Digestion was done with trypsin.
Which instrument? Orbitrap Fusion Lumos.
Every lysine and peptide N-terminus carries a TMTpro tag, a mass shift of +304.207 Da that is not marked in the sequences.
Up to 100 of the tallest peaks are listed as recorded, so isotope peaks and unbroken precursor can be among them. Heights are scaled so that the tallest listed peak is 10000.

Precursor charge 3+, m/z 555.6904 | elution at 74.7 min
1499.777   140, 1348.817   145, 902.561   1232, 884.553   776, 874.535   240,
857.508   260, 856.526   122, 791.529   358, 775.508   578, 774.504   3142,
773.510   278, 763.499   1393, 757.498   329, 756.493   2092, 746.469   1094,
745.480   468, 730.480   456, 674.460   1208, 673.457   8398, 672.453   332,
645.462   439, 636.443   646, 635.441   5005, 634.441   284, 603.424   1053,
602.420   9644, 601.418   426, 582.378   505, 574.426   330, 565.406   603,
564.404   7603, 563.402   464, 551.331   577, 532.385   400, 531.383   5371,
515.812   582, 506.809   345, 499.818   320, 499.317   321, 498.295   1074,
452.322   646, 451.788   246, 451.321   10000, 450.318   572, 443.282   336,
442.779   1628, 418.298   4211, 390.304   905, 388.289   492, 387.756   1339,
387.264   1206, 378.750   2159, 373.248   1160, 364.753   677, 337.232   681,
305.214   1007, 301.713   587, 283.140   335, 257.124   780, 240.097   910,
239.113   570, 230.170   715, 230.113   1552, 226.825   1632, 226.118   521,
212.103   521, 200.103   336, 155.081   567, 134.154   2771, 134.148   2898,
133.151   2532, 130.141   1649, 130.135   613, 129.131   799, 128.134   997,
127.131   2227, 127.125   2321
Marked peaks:
451.32,y1
564.40,y2
635.44,y3
763.50,y4
418.30,b1
531.38,b2
602.42,b3
673.46,b4
774.50,b5
902.56,b6
746.47,y4-NH3
874.54,y5-NH3
756.49,b5-H2O
884.55,b6-H2O
390.30,a1
574.43,a3
645.46,a4
200.10,internal QA
212.10,internal TQ-H2O
230.11,internal TQ
257.12,internal QQ
305.21,cleaved tag
127.13,reporter
127.13,reporter
128.13,reporter
129.13,reporter
130.14,reporter
130.14,reporter
133.15,reporter
134.15,reporter
134.15,reporter
452.32,y1 iso1
532.39,b2 iso1
565.41,y2 iso1
603.42,b3 iso1
636.44,y3 iso1
674.46,b4 iso1
757.50,b5-H2O iso1
775.51,b5 iso1
What it could be:
1. ILAATQQALK - 0.99
Modifications: only the fixed ones | Calculated mass: 1664.0482 Da | Precursor error: +0.7 ppm | Explained intensity: 79% | Cleavages seen: 9 of 9 | Residues the ladder does not order: none